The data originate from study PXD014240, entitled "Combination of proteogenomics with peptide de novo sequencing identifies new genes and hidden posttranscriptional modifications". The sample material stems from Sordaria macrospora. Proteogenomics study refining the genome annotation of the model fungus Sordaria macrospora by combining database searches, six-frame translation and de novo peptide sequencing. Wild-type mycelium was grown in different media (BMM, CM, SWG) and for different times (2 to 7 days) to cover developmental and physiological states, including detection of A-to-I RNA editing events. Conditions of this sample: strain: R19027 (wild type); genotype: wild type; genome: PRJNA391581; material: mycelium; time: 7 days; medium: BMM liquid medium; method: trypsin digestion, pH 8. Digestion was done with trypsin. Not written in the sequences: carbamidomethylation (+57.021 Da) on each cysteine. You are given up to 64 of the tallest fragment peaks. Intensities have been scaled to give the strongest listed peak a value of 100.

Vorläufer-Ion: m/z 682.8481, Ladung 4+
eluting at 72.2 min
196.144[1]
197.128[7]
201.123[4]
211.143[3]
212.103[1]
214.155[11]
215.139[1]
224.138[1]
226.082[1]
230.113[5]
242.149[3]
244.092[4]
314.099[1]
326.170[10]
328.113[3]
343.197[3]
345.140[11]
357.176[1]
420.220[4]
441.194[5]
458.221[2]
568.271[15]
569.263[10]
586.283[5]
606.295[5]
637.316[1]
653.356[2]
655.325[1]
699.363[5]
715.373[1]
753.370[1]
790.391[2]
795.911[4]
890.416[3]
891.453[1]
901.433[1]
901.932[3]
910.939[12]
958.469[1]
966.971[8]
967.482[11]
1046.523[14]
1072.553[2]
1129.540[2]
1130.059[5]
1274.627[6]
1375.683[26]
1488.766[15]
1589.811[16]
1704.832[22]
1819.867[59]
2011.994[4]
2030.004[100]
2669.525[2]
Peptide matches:
- QLTQDLPIDDTLTLDRHFWGTSR (98%)
Modified residues: none | Elemental formula: C120H186N34O39 | Calculated mass: 2727.3616 Da | Mass error: +0.6 ppm | Matched intensity: 86% | Bond coverage: 16 of 22 | From protein: Alkaline phosphatase (SMACR_01952, A0A8S8ZLL2) | Neutral mass: 2727.363 Da | Residues the ladder does not order: Q1-L2, Q4-D5, L14-D15, G20-R23
Peak annotations:
197.128,int(LT-18)
211.143,int(LP)
212.103,int(TQ-18)
214.155,a2
215.139,int(LT)
224.138,b2-18
230.113,int(TQ)
242.149,b2
244.092,int(QD)
326.170,b3-17
343.197,b3
345.140,int(TQD)
357.176,int(QDL)
420.220,y4
441.194,int(PIDD)
458.221,int(LTQD)
568.271,b5-18
586.283,b5
606.295,y5
655.325,int(PIDDTL)
699.363,b6
753.370,y6
890.416,y7
901.433,y15-18^2
901.932,y15-17^2
958.469,y16-17^2
966.971,y16^2
1046.523,y8
1274.627,y10
1375.683,y11
1488.766,y12
1589.811,y13
1704.832,y14
1819.867,y15
2011.994,y17-18
2030.004,y17